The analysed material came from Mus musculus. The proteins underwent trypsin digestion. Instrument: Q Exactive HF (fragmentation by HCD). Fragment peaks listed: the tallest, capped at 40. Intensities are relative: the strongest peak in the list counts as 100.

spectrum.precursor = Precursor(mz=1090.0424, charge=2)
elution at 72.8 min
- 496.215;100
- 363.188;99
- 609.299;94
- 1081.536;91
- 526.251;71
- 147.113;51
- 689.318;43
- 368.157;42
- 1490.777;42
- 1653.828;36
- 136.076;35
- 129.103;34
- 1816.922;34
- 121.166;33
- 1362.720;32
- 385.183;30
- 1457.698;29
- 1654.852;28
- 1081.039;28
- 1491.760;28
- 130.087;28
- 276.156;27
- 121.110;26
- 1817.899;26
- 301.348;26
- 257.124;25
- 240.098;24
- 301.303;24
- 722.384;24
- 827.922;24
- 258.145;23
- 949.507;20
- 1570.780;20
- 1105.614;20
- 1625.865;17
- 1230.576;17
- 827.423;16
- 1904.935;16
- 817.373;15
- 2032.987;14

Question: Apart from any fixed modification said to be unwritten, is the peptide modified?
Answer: Yes - cyclisation to pyroglutamate on the N-terminus.

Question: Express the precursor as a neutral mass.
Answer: 2178.070 Da, which is the difference m/z − 1.00728 multiplied by 2.

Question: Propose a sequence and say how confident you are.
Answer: (pyro)-QQQQLLNLRQEQYYSEK
Chance of being right: 0.99
Alternatives: none found

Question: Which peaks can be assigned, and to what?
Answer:
129.10: y1-18
130.09: y1-17
136.08: imm(Y)
147.11: y1
240.10: b2
257.12: int QQ
258.15: y2-18
276.16: y2
363.19: y3
368.16: b3
385.18: int QQQ
496.22: b4
526.25: y4
609.30: b5
689.32: y5
722.38: b6
817.37: y6
827.42: b13^2
827.92: b13^2 M+1
949.51: b8
1081.04: prec-18^2
1081.54: prec-17^2
1105.61: b9
1230.58: y9
1362.72: b11
1457.70: y11
1490.78: b12
1570.78: y12
1653.83: b13
2032.99: b16

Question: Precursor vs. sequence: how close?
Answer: The computed m/z is 1090.0425; the error is therefore -0.1 ppm.

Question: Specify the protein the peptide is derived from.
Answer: 1-phosphatidylinositol 4,5-bisphosphate phosphodiesterase beta-1 (Plcb1, Q9Z1B3), residues 1012 to 1028; the same sequence is also encoded elsewhere (other genes: 1).